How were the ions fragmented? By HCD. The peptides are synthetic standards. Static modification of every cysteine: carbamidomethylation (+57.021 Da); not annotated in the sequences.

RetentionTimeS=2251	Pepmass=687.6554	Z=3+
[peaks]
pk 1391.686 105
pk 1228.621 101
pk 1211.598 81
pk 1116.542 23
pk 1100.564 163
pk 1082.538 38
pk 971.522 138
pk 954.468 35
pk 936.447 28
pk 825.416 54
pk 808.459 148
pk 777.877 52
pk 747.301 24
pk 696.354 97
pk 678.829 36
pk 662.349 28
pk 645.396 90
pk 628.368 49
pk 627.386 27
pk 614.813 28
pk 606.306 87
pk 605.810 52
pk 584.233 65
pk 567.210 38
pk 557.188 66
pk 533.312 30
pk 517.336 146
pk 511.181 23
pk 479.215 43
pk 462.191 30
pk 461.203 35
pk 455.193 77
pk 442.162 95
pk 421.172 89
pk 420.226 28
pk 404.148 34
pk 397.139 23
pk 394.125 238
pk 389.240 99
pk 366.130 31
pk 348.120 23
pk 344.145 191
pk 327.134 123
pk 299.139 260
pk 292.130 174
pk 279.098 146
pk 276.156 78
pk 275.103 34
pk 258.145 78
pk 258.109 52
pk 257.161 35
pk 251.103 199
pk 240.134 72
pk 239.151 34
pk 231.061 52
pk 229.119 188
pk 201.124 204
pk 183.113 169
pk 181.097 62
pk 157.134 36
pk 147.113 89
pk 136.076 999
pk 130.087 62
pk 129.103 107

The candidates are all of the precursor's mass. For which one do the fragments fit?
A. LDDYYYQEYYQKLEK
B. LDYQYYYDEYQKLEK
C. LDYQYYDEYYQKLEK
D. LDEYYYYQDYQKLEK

A = LDDYYYQEYYQKLEK. Matched b and y ion counts: 15 for A, 7 for B, 9 for C and 7 for D.

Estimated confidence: confident, 99%
Assigned peaks: Y immonium at 136.076 | int YY-CO at 299.139 | int DDY at 394.125 | a2 at 201.124 | int DY-CO at 251.103 | b3 at 344.145 | b2 at 229.119 | int YQ at 292.130 | y8 at 1100.564 | y6 at 808.459 | y4 at 517.336 | int DY at 279.098 | y7 at 971.522 | int YY at 327.134 | y1-H2O at 129.103 | y10 at 1391.686 | y9 at 1228.621 | y3 at 389.240 | y10²⁺ at 696.354 | int DYY at 442.162 | y5 at 645.396 | y1 at 147.113 | int YQE at 421.172 | y9-NH3²⁺ at 606.306 | y9-NH3 at 1211.598 | y2-H2O at 258.145 | y2 at 276.156 | int YYQ at 455.193 | int DDYY at 557.188 | int YYQE at 584.233 | y1-NH3 at 130.087 | int QE at 258.109 | y9-H2O²⁺ at 605.810 | y11²⁺ at 777.877 | int DD at 231.061 | y5-NH3 at 628.368 | int QK at 257.161 | int YQKL at 533.312 | int YQK at 420.226 | y9²⁺ at 614.813 | y5-H2O at 627.386